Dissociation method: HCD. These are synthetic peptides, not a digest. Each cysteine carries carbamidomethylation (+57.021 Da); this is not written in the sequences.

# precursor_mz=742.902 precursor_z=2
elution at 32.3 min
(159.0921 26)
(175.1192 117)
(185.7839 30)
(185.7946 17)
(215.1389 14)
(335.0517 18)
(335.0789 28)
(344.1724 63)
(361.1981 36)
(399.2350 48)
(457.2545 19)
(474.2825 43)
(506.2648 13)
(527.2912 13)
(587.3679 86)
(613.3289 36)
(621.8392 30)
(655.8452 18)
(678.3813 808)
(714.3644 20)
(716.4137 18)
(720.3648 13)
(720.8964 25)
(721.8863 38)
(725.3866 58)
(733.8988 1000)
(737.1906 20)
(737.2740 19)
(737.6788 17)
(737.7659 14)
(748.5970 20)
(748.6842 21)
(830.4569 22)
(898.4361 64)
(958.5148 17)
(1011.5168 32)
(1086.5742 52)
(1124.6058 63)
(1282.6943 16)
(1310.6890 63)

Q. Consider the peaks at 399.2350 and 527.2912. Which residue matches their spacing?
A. The gap equals 128.0562 and corresponds to glutamine (Q), which has a residue mass of 128.0586.

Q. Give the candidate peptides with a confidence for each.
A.
#1 ELRQQNEILWR (99%)

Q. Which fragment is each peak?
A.
159.09: immonium W
175.12: y1
215.14: a2
344.17: y2-NH3
361.20: y2
399.24: b3
457.25: y3-NH3
474.28: y3
506.26: b8^2
527.29: b4
587.37: y4
613.33: y9-NH3^2
621.84: y9^2
655.85: b10^2
678.38: y10^2
716.41: y5
733.90: parent-H2O^2
830.46: y6
898.44: b7
958.51: y7
1011.52: b8
1086.57: y8
1124.61: b9
1282.69: a10
1310.69: b10

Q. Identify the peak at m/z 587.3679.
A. m/z 587.3679: y4, the last 4 residues (ILWR), charge 1+.

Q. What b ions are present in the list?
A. b3, b4, b7, b8, b9 and b10.

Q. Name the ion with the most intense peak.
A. The m/z 733.8988 peak is parent-H2O^2, meaning the whole peptide after loss of water.

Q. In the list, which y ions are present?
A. y1, y2, y3, y4, y5, y6, y7, y8, y9 and y10.